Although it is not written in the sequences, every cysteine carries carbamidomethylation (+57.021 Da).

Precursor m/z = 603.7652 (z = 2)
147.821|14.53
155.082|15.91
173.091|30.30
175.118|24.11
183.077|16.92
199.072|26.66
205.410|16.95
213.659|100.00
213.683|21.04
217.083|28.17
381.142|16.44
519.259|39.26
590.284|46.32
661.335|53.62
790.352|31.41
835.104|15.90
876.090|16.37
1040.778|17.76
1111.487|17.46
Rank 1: EASEEAAGTEGR
Certainty: 90%
Mods: none | Calculated monoisotopic mass: 1205.5160 Da | Error: -0.1 ppm | Intensity explained: 38% | Cleavages seen: 4 of 11 | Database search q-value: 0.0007 | Source protein: Polyphosphate kinase (ppk, P9WHV9) | Organism: Mycobacterium tuberculosis
Peak annotations: 173.091 a2, 175.118 y1, 183.077 b2-H2O, 519.259 y5, 590.284 y6, 661.335 y7

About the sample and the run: Sample from Mycobacterium tuberculosis. Sample conditions: material: cells; medium: Middlebrook 7H9 with OADC; extract: whole-cell lysate, in-gel trypsin digest. Protease: trypsin. Spectrometer: Q Exactive.